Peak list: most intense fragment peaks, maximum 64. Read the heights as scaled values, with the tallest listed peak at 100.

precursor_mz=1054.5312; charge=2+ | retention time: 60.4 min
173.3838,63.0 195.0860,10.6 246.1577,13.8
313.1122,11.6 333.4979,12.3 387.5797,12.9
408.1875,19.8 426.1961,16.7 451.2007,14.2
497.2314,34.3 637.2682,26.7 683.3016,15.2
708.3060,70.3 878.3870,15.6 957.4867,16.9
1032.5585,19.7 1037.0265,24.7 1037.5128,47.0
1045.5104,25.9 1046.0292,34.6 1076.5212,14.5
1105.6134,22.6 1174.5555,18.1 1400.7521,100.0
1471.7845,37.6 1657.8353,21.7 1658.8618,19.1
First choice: GHGAGAGEAPATVLNDIMTVAR, probability 90%
Mods: none | Chemical formula: C88H146N28O30S | Monoisotopic mass: 2107.0480 Da | Error: -0.1 ppm | Share of listed intensity explained: 55% | Cleavages seen: 6 of 21 | Residues the ladder does not order: G1-H2, G3-A6, G7-E8, P10-V13, L14-V20, A21-R22
Peaks accounted for:
ion	m/z
b2	195.0860
y2	246.1577
b6	451.2007
b8	637.2682
b9	708.3060
y20^2	957.4867
y9	1032.5585
precursor-18^2	1045.5104
precursor-17^2	1046.0292
b13	1076.5212
y13	1400.7521
y14	1471.7845
y16	1657.8353

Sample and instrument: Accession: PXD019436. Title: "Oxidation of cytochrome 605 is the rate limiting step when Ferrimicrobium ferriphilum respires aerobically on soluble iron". Organism(s): Ferrimicrobium acidiphilum DSM 19497. The sample: strain: DSM 19497; material: cells. Protein digestion was performed with trypsin. How were the spectra acquired? On Orbitrap Fusion, using HCD.